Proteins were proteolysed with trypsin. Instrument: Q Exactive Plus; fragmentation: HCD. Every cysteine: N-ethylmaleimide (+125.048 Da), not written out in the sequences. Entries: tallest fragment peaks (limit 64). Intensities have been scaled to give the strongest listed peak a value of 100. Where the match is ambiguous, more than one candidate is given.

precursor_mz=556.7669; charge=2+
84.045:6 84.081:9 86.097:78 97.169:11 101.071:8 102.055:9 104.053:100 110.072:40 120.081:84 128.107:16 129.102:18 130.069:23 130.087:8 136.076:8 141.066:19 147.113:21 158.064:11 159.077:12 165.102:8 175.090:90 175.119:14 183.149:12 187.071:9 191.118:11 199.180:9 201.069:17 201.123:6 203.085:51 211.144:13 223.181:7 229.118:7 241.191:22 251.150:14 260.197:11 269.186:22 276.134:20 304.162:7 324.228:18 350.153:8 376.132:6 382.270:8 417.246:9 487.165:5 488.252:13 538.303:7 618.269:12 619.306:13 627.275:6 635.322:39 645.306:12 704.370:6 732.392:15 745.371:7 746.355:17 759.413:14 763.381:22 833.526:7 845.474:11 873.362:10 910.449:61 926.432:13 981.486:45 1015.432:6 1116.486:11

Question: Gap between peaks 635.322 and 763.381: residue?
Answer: Delta = 128.059; match: glutamine (Q) (residue mass 128.059).

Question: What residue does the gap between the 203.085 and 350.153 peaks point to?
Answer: The peaks are 147.068 apart, matching phenylalanine (F) with residue mass 147.068.

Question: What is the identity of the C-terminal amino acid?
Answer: The residue is lysine (K).

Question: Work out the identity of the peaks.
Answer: {"84.045": "immonium Q-NH3", "84.081": "immonium K-NH3", "86.097": "immonium L/I", "101.071": "immonium Q", "104.053": "immonium M", "120.081": "immonium F", "129.102": "y1-H2O", "130.087": "y1-NH3", "147.113": "y1", "175.090": "a2", "203.085": "b2", "260.197": "y2", "276.134": "int(FQ)", "350.153": "b3", "376.132": "int(FC)", "488.252": "y3", "635.322": "y4", "746.355": "y5-NH3", "763.381": "y5", "910.449": "y6", "981.486": "y7"}

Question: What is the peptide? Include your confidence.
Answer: MAFQFCLK (secure)

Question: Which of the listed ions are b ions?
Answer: b2 and b3.

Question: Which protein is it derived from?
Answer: Eukaryotic translation initiation factor 3 subunit A (eIF3a, Q9VN25), residues 184 to 191.

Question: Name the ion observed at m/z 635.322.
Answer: It is y4 at m/z 635.322: the last 4 residues (FCLK), charge 1+.